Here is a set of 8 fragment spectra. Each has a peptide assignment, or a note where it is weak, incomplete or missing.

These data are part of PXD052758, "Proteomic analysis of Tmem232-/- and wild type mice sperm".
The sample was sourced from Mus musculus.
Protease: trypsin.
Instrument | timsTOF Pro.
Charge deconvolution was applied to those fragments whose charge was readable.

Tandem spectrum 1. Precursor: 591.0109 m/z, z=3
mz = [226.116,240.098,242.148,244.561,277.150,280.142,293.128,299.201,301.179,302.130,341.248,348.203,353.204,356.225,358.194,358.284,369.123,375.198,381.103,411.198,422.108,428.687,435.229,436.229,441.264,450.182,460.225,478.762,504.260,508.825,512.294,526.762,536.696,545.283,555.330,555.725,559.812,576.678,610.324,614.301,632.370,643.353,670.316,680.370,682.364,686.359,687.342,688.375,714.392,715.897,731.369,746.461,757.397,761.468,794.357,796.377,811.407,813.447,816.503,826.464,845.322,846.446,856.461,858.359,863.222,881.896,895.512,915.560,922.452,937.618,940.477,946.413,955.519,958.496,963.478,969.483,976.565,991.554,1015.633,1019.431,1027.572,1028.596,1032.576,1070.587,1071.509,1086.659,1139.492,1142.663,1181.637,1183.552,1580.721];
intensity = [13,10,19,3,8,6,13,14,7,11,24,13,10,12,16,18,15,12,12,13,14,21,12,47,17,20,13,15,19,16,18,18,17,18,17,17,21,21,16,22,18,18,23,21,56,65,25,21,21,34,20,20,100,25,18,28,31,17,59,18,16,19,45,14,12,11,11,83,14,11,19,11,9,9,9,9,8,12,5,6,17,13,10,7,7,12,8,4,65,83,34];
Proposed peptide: KVIQYLAVVASSHK[+43.0058]GK
Match probability: 30%
Alternative assignments: KVIQYLAVVASSHKGK[+43.0058] (5%)
The peaks do not settle the modification site.
Fragment assignments (top candidate): 341.248 -> b3, 512.294 -> y4, 632.370 -> b5, 643.353 -> y12-NH3^2, 686.359 -> y6, 715.897 -> y13^2, 757.397 -> y7, 813.447 -> y15-NH3^2, 816.503 -> b7, 856.461 -> y8, 915.560 -> b8, 955.519 -> y9

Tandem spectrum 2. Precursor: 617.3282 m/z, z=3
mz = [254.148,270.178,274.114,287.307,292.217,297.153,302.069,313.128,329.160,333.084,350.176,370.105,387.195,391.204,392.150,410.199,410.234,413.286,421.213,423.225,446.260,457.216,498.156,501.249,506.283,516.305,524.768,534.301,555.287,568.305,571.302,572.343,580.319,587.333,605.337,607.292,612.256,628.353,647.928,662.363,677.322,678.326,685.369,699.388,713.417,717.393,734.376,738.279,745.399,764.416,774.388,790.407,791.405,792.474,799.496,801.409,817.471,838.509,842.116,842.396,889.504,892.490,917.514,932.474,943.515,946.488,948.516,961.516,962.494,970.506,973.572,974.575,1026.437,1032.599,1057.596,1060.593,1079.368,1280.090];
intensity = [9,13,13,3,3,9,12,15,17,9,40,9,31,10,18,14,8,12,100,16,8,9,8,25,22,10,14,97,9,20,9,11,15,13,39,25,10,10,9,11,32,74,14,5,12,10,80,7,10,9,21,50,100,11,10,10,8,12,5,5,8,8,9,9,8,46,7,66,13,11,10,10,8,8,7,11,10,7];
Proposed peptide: [+26.0157]-VSHALAEGLGVIAC[+57.0215]IGEK
Match probability: 90%
Modified residues: an acetaldehyde adduct on the N-terminus and carbamidomethylation on C14 | Monoisotopic mass: 1848.9768 Da | Taxon: Mus musculus | Order not fixed by the main ion series: V1-H3, A13-C14, I15-K18
Fragment assignments: 270.178 -> int. LGV, 350.176 -> b3, 387.195 -> b8-H2O^2, 421.213 -> b4, 446.260 -> y4, 534.301 -> b5, 587.333 -> b12^2, 605.337 -> b6, 677.322 -> y6, 734.376 -> b7, 790.407 -> y7, 791.405 -> b8, 943.515 -> b10-H2O, 946.488 -> y9, 961.516 -> b10, 1060.593 -> b11

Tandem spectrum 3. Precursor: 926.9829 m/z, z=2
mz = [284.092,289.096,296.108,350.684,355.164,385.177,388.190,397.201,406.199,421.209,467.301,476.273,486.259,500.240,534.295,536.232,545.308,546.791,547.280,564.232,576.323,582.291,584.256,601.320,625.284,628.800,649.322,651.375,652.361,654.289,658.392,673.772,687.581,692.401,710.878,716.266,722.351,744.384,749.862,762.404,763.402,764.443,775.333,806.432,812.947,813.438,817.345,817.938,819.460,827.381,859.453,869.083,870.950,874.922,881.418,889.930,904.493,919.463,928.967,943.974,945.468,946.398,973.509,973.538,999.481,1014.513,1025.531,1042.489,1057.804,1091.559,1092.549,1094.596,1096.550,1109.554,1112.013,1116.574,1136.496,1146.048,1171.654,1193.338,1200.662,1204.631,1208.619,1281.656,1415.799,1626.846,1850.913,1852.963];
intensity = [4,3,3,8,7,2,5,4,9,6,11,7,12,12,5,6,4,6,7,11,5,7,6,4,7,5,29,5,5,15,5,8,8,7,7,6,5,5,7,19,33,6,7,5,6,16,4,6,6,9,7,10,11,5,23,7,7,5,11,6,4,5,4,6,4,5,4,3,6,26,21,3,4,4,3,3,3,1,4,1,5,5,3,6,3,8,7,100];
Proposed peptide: LDKEYLPIGGLAEFC[+57.0215]K
Match probability: 80%
Fragment assignments: 486.259 -> b4, 649.322 -> b5, 654.289 -> y5, 744.384 -> b6-H2O, 762.404 -> b6, 859.453 -> b7, 881.418 -> y8, 1091.559 -> y10, 1204.631 -> y11, 1852.963 -> precursor

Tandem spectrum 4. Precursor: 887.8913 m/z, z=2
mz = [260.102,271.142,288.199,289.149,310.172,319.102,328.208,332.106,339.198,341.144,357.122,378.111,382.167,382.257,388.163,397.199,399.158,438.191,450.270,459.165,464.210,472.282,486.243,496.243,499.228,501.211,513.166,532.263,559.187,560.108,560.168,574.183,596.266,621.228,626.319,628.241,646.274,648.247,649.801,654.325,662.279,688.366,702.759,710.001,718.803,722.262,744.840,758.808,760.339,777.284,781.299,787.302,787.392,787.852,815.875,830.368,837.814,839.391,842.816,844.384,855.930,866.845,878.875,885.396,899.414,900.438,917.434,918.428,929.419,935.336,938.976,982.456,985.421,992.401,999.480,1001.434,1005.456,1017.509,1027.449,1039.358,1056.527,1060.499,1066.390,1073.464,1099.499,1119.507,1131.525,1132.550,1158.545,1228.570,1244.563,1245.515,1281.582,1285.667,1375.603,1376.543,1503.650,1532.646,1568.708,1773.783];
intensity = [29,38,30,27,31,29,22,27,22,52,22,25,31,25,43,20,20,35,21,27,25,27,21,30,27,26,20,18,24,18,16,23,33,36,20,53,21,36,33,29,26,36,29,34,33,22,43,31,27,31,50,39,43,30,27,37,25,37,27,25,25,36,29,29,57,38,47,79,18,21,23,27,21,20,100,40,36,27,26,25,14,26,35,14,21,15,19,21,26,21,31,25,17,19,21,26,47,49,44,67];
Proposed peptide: EAAQMD[-18.0106]MVNDGVEDLR
Match probability: 55%
Alternative assignments: EAAQMDMVND[-18.0106]GVEDLR (30%)
The peaks do not settle the modification site.
Fragment assignments (top candidate): 288.199 -> y2, 382.167 -> b4-H2O, 628.241 -> b6, 688.366 -> y6, 787.852 -> y14^2, 878.875 -> precursor-H2O^2, 899.414 -> y8-H2O, 917.434 -> y8, 999.480 -> y9-NH3, 1244.563 -> y11, 1375.603 -> y12, 1503.650 -> y13

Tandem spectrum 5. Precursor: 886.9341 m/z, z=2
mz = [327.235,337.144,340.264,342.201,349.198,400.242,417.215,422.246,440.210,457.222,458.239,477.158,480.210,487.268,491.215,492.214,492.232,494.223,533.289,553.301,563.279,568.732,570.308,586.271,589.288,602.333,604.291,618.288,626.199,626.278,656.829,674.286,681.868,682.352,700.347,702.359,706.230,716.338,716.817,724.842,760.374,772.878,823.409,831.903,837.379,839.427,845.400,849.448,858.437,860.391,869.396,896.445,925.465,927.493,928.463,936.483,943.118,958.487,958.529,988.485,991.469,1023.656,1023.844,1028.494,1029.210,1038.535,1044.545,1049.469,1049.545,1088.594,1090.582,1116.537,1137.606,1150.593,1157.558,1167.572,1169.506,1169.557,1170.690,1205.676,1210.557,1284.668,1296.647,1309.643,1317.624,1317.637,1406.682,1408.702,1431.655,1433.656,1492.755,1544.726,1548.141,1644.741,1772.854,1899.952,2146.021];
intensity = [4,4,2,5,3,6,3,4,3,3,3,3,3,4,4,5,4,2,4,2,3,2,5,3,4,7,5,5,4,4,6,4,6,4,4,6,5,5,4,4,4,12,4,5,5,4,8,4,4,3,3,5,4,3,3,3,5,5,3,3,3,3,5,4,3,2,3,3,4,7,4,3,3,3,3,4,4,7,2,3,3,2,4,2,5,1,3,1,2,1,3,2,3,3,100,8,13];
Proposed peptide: none found

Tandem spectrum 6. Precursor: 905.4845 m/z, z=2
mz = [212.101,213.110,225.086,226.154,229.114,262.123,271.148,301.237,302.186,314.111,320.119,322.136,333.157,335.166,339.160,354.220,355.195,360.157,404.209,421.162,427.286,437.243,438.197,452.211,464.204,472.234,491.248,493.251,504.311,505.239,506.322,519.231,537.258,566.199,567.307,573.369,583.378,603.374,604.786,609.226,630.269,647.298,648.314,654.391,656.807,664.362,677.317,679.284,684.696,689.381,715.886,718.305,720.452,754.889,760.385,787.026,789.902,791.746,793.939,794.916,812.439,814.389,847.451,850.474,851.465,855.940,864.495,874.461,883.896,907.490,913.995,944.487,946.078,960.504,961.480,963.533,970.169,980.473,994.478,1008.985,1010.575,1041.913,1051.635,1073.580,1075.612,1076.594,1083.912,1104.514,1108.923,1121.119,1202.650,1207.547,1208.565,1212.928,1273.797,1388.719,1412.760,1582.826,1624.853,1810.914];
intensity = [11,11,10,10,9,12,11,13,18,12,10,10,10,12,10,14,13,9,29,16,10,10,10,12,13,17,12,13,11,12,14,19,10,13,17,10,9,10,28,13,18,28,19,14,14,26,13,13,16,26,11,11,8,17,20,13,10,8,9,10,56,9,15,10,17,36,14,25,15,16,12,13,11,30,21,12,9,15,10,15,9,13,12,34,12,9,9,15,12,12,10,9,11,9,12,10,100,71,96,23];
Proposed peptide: VSPNPELLSLLQN[+0.9840]AEGK
Match probability: 98%
Modified residues: deamidation on N13 | Monoisotopic mass: 1808.9520 Da | Taxon: Mus musculus | Order not fixed by the main ion series: P3-N4, P5-L7, A14-K17
Fragment assignments: 404.209 -> y4, 437.243 -> y8^2, 438.197 -> int. PNPE, 472.234 -> y9-NH3^2, 519.231 -> y5, 630.269 -> y6-NH3, 647.298 -> y6, 664.362 -> int. PNPELL, 754.889 -> y14-H2O^2, 760.385 -> y7, 812.439 -> y15^2, 847.451 -> y16-NH3^2, 850.474 -> b8, 855.940 -> y16^2, 960.504 -> y9, 1073.580 -> y10, 1388.719 -> b13-H2O, 1412.760 -> y13

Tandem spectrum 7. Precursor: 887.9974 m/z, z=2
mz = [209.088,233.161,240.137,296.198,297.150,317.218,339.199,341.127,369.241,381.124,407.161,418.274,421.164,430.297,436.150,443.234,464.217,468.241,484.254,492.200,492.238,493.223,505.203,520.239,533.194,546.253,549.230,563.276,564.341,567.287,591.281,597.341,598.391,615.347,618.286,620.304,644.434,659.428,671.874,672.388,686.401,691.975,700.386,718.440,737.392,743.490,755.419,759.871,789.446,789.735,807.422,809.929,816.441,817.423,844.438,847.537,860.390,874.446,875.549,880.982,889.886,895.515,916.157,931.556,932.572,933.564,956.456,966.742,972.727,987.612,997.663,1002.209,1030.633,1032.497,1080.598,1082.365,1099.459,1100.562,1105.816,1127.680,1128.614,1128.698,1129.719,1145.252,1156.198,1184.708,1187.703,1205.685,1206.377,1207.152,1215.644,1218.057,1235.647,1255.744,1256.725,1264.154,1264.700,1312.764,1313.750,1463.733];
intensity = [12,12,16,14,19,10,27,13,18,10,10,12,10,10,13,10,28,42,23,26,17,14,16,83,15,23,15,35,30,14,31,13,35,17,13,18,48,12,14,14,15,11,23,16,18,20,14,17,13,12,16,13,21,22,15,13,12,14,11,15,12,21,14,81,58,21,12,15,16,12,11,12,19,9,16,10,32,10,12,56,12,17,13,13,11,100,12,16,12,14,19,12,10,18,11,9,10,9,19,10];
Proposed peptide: VLVC[+47.9847]GAGPVGMVTLLVAK
Match probability: 85%
Modified residues: trioxidation on C4 | Monoisotopic mass: 1773.9733 Da | Taxon: Mus musculus | Order not fixed by the main ion series: V1-V3, G10-M11, T13-L14, V16-K18
Fragment assignments: 317.218 -> y3, 430.297 -> y4, 520.239 -> b5, 564.341 -> y11^2, 591.281 -> b6, 644.434 -> y6, 743.490 -> y7, 844.438 -> b9, 931.556 -> y9, 1030.633 -> y10, 1032.497 -> b11, 1127.680 -> y11, 1184.708 -> y12, 1255.744 -> y13, 1312.764 -> y14, 1463.733 -> y15

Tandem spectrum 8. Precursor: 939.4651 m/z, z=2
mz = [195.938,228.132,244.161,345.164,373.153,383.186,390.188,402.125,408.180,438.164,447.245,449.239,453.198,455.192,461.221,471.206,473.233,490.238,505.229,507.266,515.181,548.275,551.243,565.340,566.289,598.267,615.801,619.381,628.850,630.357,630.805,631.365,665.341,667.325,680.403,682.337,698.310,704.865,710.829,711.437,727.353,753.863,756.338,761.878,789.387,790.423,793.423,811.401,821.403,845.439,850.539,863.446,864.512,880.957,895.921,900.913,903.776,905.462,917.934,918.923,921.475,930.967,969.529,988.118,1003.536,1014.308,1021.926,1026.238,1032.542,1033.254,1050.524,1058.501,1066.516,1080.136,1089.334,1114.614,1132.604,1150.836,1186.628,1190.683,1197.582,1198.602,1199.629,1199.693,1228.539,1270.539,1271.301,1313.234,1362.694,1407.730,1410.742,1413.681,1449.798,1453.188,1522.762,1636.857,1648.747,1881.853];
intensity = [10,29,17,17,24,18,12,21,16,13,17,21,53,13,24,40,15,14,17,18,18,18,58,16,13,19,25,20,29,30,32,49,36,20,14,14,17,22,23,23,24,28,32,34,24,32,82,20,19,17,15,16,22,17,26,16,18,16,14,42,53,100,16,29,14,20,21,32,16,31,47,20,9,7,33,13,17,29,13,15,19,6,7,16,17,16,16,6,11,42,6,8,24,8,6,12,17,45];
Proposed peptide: QNLDPLFEQYIN[+0.9840]NLR
Match probability: 65%
Alternative assignments: QNLDPLFEQYINN[+0.9840]LR (30%)
The peaks do not settle the modification site.
Taxon: Mus musculus
Fragment assignments (top candidate): 551.243 -> b5-NH3, 630.357 -> y5, 761.878 -> y12^2, 793.423 -> y6, 811.401 -> b7-NH3, 921.475 -> y7, 930.967 -> precursor-NH3^2, 1050.524 -> y8, 1197.582 -> y9, 1407.730 -> y11, 1522.762 -> y12